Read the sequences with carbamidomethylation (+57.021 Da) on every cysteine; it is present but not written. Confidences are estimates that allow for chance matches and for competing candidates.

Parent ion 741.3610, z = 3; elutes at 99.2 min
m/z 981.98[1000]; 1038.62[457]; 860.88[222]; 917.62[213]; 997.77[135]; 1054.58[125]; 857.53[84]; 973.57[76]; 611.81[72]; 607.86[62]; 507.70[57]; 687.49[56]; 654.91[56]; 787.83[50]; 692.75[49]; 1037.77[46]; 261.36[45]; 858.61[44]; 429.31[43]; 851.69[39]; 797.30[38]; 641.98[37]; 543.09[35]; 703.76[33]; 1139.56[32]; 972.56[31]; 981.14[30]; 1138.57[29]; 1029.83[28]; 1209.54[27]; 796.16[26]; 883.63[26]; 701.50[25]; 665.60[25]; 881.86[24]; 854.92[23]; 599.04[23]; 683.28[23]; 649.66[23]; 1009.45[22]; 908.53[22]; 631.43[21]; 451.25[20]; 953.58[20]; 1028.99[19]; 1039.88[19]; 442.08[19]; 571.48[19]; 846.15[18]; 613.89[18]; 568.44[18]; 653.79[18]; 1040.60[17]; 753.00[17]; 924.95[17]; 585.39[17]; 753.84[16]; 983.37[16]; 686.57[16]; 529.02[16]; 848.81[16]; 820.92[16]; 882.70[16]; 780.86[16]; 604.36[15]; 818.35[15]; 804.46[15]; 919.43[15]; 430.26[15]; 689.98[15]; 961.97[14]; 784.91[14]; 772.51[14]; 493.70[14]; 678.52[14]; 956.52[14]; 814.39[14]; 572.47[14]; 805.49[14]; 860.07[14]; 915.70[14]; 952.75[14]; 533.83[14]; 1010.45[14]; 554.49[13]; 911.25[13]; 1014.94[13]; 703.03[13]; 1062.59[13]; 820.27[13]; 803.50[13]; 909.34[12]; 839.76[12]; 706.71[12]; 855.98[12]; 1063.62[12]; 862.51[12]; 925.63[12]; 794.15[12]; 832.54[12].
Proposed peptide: DKSKIEAQLAECMSQLELE
Estimated confidence: strong, 90%
Modifications: only the fixed ones | Calculated mass: 2221.0606 Da | Share of listed intensity explained: 11% | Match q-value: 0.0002 | Organism: Schizosaccharomyces pombe | Observed mass: 2221.061 Da
What each peak is: y_5 (631.43), y_8 (1009.45), y_9 (1138.57), y_10 (1209.54), b_6 (701.50), b_10 2+ (543.09), b_12 2+ (687.49), b_15 2+ (860.88), b_6-H2O (683.28), y_8 iso1 (1010.45)

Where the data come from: Sample organism: Schizosaccharomyces pombe OY26. Sample details: strain: oy26; material: whole cell lysate; extract: in-gel digest with AspN. enzyme=Asp-N. Measured on LTQ Orbitrap Elite (CID). Fragment tolerance: 0.5 m/z.